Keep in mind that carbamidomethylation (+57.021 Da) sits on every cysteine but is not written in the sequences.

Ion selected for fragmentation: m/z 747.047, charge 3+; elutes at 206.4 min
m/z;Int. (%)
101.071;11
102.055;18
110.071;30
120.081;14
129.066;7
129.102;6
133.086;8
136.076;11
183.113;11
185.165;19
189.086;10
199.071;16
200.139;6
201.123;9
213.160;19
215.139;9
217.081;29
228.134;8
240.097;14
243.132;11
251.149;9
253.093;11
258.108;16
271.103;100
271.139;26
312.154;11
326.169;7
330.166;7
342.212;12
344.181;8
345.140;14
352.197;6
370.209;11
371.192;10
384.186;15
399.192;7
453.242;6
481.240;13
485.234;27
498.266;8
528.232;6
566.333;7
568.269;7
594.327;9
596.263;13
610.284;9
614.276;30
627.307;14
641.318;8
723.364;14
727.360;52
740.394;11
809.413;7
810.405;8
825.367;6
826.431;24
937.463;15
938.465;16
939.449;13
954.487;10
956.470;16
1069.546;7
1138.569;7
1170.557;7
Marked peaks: y2+ = 271.103; y3+ = 384.186; y4+ = 485.234; y5+ = 614.276; y6+ = 727.360; y7+ = 826.431; y8+ = 954.487; y10+ = 1170.557; b3+ = 271.139; b4+ = 370.209; b5+ = 498.266; b6+ = 627.307; b7+ = 740.394; b9+ = 956.470; b10+ = 1069.546; y2-H2O+ = 253.093; y5-H2O+ = 596.263; y8-NH3+ = 937.463; b4-H2O+ = 352.197; b5-NH3+ = 481.240; b6-NH3+ = 610.284; b7-NH3+ = 723.364; b8-H2O+ = 809.413; b8-NH3+ = 810.405; b9-H2O+ = 938.465; b9-NH3+ = 939.449; b11-H2O+ = 1138.569; a2+ = 129.102; a4+ = 342.212; LS-H2O internal = 183.113; VL-CO internal = 185.165; SE-CO internal = 189.086; SE-H2O internal = 199.071; VQ-CO internal = 200.139; LS internal = 201.123; VL internal = 213.160; TL internal = 215.139; SE internal = 217.081; VQ internal = 228.134; QE-H2O internal = 240.097; EL internal = 243.132; LH internal = 251.149; QE internal = 258.108; ELS-H2O internal = 312.154; LET-H2O internal = 326.169; ELS internal = 330.166; LET internal = 344.181; SEQ internal = 345.140; QEL internal = 371.192; imm. Q = 101.071; imm. E = 102.055; imm. H = 110.071
Leading candidate: VGNVQELSELSEQVLETLHD, probability 99%
PTMs: none; Calculated monoisotopic mass: 2238.1016 Da; Matched intensity: 90%; Species: Homo sapiens; Order not fixed by the main ion series: V1-N3, S8-E9, S11-E12, H19-D20

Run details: The material is from Homo sapiens. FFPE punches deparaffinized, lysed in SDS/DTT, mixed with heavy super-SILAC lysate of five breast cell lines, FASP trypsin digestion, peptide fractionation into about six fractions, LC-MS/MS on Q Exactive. Sample details: material: breast tumour tissue (FFPE) spiked with super-SILAC mix. Method used for fragmentation: HCD.